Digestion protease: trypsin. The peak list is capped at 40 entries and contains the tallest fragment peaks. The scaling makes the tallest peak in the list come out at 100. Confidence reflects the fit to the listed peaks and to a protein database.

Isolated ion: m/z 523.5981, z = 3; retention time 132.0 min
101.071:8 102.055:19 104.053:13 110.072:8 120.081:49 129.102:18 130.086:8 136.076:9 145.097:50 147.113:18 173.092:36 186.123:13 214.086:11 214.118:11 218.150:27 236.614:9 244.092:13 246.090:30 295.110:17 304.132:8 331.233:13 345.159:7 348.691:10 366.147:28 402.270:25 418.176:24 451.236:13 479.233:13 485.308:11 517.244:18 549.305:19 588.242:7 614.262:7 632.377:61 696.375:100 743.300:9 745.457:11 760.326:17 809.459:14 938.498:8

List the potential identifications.
1) TAMNVNEIFM(ox)AIAK 0.99

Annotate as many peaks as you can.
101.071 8 ?
102.055 19 imm. E
104.053 13 imm. M
110.072 8 ?
120.081 49 imm. F
129.102 18 y_1-18
130.086 8 y_1-17
136.076 9 ?
145.097 50 a_2
147.113 18 y_1
173.092 36 b_2
186.123 13 internal NV-28
214.086 11 ?
214.118 11 internal NV
218.150 27 y_2
236.614 9 ?
244.092 13 internal NE
246.090 30 internal MN
295.110 17 internal FM(ox)
304.132 8 b_3
331.233 13 y_3
345.159 7 internal MNV
348.691 10 y_6^2
366.147 28 internal FM(ox)A
402.270 25 y_4
418.176 24 b_4
451.236 13 ?
479.233 13 internal IFM(ox)A
485.308 11 y_5-64
517.244 18 b_5
549.305 19 y_5
588.242 7 ?
614.262 7 b_6-17
632.377 61 y_6-64
696.375 100 y_6
743.300 9 b_7-17
745.457 11 y_7-64
760.326 17 b_7
809.459 14 y_7
938.498 8 y_8